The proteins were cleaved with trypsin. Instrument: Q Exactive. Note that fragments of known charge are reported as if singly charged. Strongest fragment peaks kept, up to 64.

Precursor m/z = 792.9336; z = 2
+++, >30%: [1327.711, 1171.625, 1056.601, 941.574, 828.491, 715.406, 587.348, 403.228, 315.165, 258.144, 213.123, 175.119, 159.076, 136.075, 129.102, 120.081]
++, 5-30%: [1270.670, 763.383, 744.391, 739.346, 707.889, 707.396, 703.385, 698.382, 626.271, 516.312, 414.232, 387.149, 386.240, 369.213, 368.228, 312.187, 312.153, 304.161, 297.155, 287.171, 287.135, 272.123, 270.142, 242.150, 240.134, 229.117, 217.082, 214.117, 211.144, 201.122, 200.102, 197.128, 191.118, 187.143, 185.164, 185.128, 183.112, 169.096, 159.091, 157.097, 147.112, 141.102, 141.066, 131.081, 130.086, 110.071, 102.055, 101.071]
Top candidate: TGVGVDDLLQAIVER [almost certain, 99%]
Explained intensity: 76% | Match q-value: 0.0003 | Order taken from the database: T1-G2
Peaks accounted for: 175.119 -> y1, 304.161 -> y2, 403.228 -> y3, 516.312 -> y4, 587.348 -> y5, 715.406 -> y6, 828.491 -> y7, 941.574 -> y8, 1056.601 -> y9, 1171.625 -> y10, 1327.711 -> y12, 159.076 -> b2, 258.144 -> b3, 315.165 -> b4, 414.232 -> b5, 287.135 -> y2-NH3, 698.382 -> y6-NH3, 141.066 -> b2-H2O, 240.134 -> b3-H2O, 297.155 -> b4-H2O, 626.271 -> b7-H2O, 131.081 -> a2, 287.171 -> a4, 386.240 -> a5, 129.102 -> int GV-CO, 157.097 -> int GV, 185.128 -> int AI, 200.102 -> int QA, 201.122 -> int DL-CO, 214.117 -> int GVG, 229.117 -> int DL, 242.150 -> int LQ, 272.123 -> int GVD, 387.149 -> int GVDD, 101.071 -> immonium Q, 102.055 -> immonium E